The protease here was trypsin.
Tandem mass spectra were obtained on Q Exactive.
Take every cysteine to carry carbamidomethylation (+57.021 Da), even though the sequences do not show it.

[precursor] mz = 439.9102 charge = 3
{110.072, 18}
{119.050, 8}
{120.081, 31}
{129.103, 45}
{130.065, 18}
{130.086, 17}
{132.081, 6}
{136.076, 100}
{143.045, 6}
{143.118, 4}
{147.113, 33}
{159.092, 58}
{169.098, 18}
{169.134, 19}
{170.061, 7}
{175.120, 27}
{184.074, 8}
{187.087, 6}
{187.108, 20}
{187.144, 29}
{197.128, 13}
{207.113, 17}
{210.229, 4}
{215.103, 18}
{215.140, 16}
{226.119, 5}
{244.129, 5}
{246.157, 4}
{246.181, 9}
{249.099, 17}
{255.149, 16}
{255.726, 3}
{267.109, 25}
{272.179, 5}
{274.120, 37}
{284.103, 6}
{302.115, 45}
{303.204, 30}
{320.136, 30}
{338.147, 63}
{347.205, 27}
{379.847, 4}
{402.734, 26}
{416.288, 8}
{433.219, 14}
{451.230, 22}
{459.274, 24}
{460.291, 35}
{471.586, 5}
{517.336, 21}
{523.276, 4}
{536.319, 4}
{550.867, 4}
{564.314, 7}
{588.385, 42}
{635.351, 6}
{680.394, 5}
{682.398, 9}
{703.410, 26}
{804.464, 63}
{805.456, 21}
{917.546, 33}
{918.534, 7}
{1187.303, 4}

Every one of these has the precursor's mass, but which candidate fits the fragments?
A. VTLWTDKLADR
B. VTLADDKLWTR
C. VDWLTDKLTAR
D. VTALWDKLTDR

Pick C, VDWLTDKLTAR.

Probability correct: 0.99
Ions assigned: 804.464 is y(7)+, 159.092 is imm W, 588.385 is y(5)+, 460.291 is y(4)+, 917.546 is y(8)+, 175.120 is y(1)+, 347.205 is y(3)+, 402.734 is y(7)++, 703.410 is y(6)+, 459.274 is y(8)++, 187.108 is a(2)+, 215.103 is b(2)+, 246.157 is y(2)+